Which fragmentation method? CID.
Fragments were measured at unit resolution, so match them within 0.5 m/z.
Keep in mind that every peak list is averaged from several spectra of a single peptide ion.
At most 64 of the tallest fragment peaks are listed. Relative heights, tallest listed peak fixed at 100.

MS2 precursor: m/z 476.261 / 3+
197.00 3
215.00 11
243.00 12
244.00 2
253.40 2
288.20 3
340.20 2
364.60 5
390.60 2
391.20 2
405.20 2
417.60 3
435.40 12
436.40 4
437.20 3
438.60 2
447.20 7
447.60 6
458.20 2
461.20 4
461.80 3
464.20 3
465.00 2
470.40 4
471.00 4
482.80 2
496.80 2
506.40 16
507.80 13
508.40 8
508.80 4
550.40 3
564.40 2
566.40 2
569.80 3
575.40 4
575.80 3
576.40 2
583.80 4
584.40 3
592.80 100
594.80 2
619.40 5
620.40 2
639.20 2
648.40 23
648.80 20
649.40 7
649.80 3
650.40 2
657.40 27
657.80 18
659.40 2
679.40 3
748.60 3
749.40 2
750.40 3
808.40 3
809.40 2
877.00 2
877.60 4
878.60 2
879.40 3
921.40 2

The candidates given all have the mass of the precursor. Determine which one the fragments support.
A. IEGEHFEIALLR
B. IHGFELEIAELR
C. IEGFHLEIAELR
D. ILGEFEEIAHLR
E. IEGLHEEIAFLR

Answer: E (IEGLHEEIAFLR).

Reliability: 0.99
Peak annotations: a2 = 215.00; b2 = 243.00; y2 = 288.20; y3 = 435.40; y3 isotope = 436.40; b9^2+ = 496.80; y4 = 506.40; y8^2+ = 507.80; b5 = 550.40; y9^2+ = 564.40; y10^2+ = 592.80; y5 = 619.40; y5 isotope = 620.40; y11-H2O^2+ = 648.40; y11^2+ = 657.40; b6 = 679.40; y6 = 748.60; b7 = 808.40; b7 isotope = 809.40; y7 = 877.60; y7 isotope = 878.60; b8 = 921.40